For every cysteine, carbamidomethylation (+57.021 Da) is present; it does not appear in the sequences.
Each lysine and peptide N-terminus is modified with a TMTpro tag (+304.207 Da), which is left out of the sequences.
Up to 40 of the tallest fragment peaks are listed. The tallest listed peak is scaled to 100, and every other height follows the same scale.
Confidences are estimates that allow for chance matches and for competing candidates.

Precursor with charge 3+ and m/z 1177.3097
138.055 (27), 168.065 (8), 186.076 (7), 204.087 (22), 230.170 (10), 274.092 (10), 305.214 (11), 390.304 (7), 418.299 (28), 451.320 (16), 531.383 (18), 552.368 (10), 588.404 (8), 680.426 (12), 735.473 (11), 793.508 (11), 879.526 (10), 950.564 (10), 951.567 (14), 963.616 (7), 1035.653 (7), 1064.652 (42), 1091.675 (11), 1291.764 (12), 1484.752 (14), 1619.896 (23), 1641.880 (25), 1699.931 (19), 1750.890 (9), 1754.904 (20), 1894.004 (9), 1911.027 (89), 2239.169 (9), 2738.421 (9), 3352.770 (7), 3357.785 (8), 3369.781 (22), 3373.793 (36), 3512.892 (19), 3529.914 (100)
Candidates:
  LLGFGSALLDNVDPNPENFVGAGIIQTK, carrying a sodium ion in place of a proton (+21.982 Da) at an undetermined site [0.90]
From protein: AP-2 complex subunit alpha (Ap2a1, A0A8I6A4J2)
Protein positions: 948-975
Precursor neutral mass: 3528.907 Da
Fragment annotation: whole tag = 305.214 | a1 = 390.304 | b1 = 418.299 | y1 = 451.320 | b2 = 531.383 | y2 = 552.368 | b3 = 588.404 | y3 = 680.426 | b4 = 735.473 | y4 = 793.508 | b6 = 879.526 | b7 = 950.564 | y6 = 963.616 | y8 = 1091.675 | b10 = 1291.764 | b13 = 1619.896 | y13 = 1699.931 | y15-NH3 = 1894.004 | y15 = 1911.027 | y18 = 2239.169 | y23 = 2738.421 | precursor = 3529.914

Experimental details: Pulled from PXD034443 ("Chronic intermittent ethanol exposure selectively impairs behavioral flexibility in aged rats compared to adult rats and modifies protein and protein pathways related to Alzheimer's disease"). Taxonomy: Rattus norvegicus. Sample details: material: hippocampus; time: young adult (8 weeks old at start); tmt mix: ethanol gavage and water gavage rats; fraction: 15. Protease used: trypsin. MS instrument: Q Exactive HF.